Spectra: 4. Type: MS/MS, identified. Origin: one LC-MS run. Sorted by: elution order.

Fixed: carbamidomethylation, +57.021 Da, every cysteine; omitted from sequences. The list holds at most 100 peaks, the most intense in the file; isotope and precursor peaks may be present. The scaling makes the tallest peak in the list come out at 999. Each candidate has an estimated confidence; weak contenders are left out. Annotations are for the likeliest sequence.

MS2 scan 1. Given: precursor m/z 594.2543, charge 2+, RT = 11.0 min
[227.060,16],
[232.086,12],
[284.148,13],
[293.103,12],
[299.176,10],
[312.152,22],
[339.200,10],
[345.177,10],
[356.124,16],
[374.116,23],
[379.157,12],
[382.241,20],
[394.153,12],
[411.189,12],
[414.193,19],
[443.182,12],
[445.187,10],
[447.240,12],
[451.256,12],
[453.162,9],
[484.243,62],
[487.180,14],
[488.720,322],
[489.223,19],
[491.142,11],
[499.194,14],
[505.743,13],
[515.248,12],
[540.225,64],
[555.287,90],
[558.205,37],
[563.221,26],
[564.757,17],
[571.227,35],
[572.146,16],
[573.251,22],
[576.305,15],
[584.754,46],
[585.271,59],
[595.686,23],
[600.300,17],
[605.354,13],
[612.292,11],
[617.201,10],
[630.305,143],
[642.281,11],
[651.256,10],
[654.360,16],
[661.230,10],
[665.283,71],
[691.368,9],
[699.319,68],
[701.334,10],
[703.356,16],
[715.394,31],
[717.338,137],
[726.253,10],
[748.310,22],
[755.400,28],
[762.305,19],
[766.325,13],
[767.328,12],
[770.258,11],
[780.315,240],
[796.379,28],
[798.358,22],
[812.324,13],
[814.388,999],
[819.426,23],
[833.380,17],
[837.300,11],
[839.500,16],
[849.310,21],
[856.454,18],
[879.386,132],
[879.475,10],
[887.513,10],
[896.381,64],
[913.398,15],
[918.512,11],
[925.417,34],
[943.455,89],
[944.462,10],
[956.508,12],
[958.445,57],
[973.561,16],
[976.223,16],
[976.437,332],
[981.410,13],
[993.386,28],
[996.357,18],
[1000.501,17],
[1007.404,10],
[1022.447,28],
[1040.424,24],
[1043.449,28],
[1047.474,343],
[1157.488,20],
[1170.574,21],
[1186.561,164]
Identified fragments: 630.305 = y5+, 717.338 = y6+ +S, 814.388 = y7+ +P, 374.116 = b3+ +[Acetyl]-SDE, 558.205 = b5+ +PS, 515.248 = y4-H2O+, 612.292 = y5-H2O+, 699.319 = y6-H2O+, 796.379 = y7-H2O+, 925.417 = y8-H2O+, 453.162 = b4-H2O+, 540.225 = PSPEE internal
Best match: [Acetyl]-SDEPSPEEQK
Chance of being right: 90%
Next best: n/a
Formula: C48H74N12O23
Error: -4.1 ppm
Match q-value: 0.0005
Measured neutral mass: 1186.494 Da

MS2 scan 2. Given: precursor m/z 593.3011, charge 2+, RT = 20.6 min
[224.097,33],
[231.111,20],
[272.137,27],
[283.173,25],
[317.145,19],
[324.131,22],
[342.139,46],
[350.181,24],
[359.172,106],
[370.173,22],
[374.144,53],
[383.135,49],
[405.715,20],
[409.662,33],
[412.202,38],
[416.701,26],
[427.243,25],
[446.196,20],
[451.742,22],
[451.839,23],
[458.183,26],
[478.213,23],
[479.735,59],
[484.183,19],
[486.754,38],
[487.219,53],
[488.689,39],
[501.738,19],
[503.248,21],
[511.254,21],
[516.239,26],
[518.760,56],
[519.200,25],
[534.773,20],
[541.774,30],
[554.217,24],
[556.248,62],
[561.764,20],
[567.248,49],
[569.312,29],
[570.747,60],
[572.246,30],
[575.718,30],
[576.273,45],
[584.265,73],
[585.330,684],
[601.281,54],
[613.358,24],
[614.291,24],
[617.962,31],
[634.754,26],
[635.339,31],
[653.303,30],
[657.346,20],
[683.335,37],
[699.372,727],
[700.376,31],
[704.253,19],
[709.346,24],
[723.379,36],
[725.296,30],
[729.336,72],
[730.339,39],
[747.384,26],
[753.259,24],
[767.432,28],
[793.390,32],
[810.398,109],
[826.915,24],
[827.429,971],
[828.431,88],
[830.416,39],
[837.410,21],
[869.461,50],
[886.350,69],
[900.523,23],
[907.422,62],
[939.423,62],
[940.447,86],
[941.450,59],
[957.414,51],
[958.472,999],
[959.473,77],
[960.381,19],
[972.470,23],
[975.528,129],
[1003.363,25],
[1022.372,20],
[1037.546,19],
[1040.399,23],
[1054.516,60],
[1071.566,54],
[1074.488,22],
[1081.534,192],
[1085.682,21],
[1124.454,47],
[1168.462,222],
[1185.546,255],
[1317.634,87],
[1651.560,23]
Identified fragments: 585.330 = y5+, 699.372 = y6+ +N, 827.429 = y7+ +Q, 958.472 = y8+ +M, 479.735 = y8++, 1071.566 = y9+ +L, 359.172 = b3+ +NLM, 810.398 = y7-NH3+, 940.447 = y8-H2O+, 1054.516 = y9-NH3+, 374.144 = MQN internal, 700.376 = y6+ isotope, 828.431 = y7+ isotope, 941.450 = y8-H2O+ isotope, 959.473 = y8+ isotope
Best match: NLMQNPEALR
Chance of being right: 99%
Next best: n/a
Formula: C49H84N16O16S
Error: -8.0 ppm
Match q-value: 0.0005
Measured neutral mass: 1184.588 Da

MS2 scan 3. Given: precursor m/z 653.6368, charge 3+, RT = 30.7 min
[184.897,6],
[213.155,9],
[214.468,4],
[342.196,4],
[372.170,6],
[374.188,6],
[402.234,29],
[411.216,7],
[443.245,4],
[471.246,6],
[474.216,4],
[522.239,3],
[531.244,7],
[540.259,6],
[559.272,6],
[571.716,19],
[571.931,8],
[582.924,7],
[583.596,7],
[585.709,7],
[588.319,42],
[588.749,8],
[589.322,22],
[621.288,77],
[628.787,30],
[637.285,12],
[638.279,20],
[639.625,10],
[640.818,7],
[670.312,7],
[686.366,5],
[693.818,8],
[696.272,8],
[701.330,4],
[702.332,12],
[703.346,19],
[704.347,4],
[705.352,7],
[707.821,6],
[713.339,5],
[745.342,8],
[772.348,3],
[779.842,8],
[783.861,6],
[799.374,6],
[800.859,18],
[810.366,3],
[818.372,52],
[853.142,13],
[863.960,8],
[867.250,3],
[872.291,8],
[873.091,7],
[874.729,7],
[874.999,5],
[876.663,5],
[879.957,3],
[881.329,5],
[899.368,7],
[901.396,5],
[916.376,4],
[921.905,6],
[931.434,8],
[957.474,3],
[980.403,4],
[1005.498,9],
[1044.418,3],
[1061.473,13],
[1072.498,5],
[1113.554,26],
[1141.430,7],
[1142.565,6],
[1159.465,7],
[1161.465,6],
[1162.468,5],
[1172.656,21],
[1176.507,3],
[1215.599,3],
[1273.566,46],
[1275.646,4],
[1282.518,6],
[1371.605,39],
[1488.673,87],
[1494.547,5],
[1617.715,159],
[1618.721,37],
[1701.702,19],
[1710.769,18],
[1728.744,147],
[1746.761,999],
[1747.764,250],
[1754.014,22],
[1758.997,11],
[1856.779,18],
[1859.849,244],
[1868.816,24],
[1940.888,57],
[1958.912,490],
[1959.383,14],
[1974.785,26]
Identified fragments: 588.319 = y4+, 703.346 = y5+ +D, 818.372 = y6+ +D, 1061.473 = y8+ +GW, 531.244 = y8++, 1176.507 = y9+ +D, 588.749 = y9++, 1273.566 = y10+ +P, 637.285 = y10++, 701.330 = y11++ +K, 1488.673 = y12+ +S, 1617.715 = y13+ +E, 1746.761 = y14+ +E, 582.924 = y14+++, 1859.849 = y15+ +I, 213.155 = b2+ +VI, 342.196 = b3+ +E, 471.246 = b4+ +E, 686.366 = b6+ +SK, 628.787 = b11++, 1371.605 = b12+ +D, 522.239 = y8-H2O++, 1159.465 = y9-NH3+, 800.859 = y13-NH3++, 1728.744 = y14-H2O+, 921.905 = y15-NH3++, 540.259 = b5-H2O+, 443.245 = a4+, 1958.912 = precursor+, 474.216 = EESK internal, 589.322 = y4+ isotope, 704.347 = y5+ isotope, 1618.721 = y13+ isotope, 1747.764 = y14+ isotope
Best match: VIEESKPDGWDDWLNR
Chance of being right: 99%
Next best: n/a
Formula: C87H127N23O29
Error: -14.5 ppm
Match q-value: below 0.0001
Measured neutral mass: 1957.889 Da

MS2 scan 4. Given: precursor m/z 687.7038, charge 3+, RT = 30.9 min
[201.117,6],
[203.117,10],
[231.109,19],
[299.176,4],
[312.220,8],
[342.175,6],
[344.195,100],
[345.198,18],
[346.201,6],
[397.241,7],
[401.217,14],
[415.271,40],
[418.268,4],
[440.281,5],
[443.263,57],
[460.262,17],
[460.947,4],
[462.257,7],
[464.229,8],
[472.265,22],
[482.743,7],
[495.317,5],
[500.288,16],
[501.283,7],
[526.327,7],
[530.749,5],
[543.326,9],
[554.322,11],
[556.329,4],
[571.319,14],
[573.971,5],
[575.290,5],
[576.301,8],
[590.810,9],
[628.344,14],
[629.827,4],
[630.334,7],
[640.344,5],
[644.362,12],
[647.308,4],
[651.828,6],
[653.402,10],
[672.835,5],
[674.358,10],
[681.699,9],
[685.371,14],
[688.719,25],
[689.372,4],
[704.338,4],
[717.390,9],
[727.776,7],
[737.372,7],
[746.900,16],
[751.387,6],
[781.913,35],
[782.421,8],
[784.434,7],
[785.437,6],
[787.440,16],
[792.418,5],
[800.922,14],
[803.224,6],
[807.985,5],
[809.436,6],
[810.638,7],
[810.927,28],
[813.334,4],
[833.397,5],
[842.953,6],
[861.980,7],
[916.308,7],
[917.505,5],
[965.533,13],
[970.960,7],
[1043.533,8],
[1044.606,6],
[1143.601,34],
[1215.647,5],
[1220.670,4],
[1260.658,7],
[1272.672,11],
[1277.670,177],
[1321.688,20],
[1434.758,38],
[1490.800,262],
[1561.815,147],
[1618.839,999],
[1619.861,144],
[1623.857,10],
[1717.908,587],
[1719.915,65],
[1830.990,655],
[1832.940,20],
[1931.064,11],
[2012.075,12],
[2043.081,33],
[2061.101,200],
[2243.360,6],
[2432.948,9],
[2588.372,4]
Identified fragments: 575.290 = y5+, 674.358 = y6+ +V, 787.440 = y7+ +L, 590.810 = y10++ +HQQ, 1277.670 = y11+ +P, 717.390 = y13++ +GV, 1490.800 = y14+ +G, 1561.815 = y15+ +A, 1618.839 = y16+ +G, 1717.908 = y17+ +V, 1830.990 = y18+ +L, 965.533 = y19++ +V, 344.195 = b3+ +MVL, 443.263 = b4+ +V, 500.288 = b5+ +G, 571.319 = b6+ +A, 628.344 = b7+ +G, 685.371 = b8+ +G, 784.434 = b9+ +V, 1260.658 = y11-NH3+, 630.334 = y11-H2O++, 737.372 = y14-NH3++, 800.922 = y16-H2O++, 792.418 = b16-H2O++, 203.117 = a2+, 415.271 = a4+, 543.326 = a6+, 681.699 = precursor-H2O+++, 2061.101 = precursor+, 345.198 = b3+ isotope, 346.201 = b3+ 2nd isotope, 785.437 = b9+ isotope
Best match: MVLVGAGGVPHQQLVDLAEK
Chance of being right: 90%
Next best: n/a
Formula: C91H153N25O27S
Error: -9.3 ppm
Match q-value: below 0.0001
Measured neutral mass: 2060.090 Da

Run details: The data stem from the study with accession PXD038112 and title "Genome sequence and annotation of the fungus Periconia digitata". Organism of origin: Periconia digitata. The sample: strain: Y3 (CNCM I-4278); material: mycelium. Protein cleavage by trypsin. Measured on timsTOF Pro.